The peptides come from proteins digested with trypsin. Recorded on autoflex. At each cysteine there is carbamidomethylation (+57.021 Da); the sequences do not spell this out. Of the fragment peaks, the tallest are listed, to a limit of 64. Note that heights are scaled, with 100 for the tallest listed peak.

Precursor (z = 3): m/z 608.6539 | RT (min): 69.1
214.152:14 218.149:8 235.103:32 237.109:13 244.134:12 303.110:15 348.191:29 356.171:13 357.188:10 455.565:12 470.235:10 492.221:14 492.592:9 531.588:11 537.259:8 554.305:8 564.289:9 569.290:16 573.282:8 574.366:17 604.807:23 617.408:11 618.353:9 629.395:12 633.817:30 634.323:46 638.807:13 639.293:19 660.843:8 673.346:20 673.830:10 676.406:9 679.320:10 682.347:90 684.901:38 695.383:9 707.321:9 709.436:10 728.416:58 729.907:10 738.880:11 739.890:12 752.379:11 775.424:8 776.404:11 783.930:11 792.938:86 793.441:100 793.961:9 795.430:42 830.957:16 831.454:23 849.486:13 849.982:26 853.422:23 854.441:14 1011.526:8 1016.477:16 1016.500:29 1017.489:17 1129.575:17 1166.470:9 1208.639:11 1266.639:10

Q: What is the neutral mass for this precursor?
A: By the relation M = (m/z − 1.00728) × 3, M is 1822.940 Da.

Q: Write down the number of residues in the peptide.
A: Length: 15 residues.

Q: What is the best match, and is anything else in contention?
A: {"YALLPHLYTLFHQAH": "99%"}

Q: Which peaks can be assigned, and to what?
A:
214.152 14 n/a
218.149 8 n/a
235.103 32 b2
237.109 13 n/a
244.134 12 n/a
303.110 15 n/a
348.191 29 b3
356.171 13 n/a
357.188 10 n/a
455.565 12 n/a
470.235 10 n/a
492.221 14 n/a
492.592 9 n/a
531.588 11 n/a
537.259 8 n/a
554.305 8 n/a
564.289 9 n/a
569.290 16 n/a
573.282 8 n/a
574.366 17 n/a
604.807 23 n/a
617.408 11 n/a
618.353 9 n/a
629.395 12 n/a
633.817 30 y10++
634.323 46 y10++ isotope
638.807 13 n/a
639.293 19 y5
660.843 8 n/a
673.346 20 y11-H2O++
673.830 10 y11-NH3++
676.406 9 n/a
679.320 10 n/a
682.347 90 y11++
684.901 38 n/a
695.383 9 b6
707.321 9 n/a
709.436 10 n/a
728.416 58 n/a
729.907 10 n/a
738.880 11 y12++
739.890 12 n/a
752.379 11 y6
775.424 8 n/a
776.404 11 n/a
783.930 11 n/a
792.938 86 n/a
793.441 100 n/a
793.961 9 n/a
795.430 42 y13++
830.957 16 y14++
831.454 23 y14++ isotope
849.486 13 n/a
849.982 26 n/a
853.422 23 y7
854.441 14 n/a
1011.526 8 n/a
1016.477 16 n/a
1016.500 29 y8
1017.489 17 n/a
1129.575 17 y9
1166.470 9 n/a
1208.639 11 n/a
1266.639 10 y10

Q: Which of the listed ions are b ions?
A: b2, b3 and b6.

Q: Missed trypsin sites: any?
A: Missed sites: 0.

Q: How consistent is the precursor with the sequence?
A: m/z calculated: 608.6579. Resulting error: -6.6 ppm.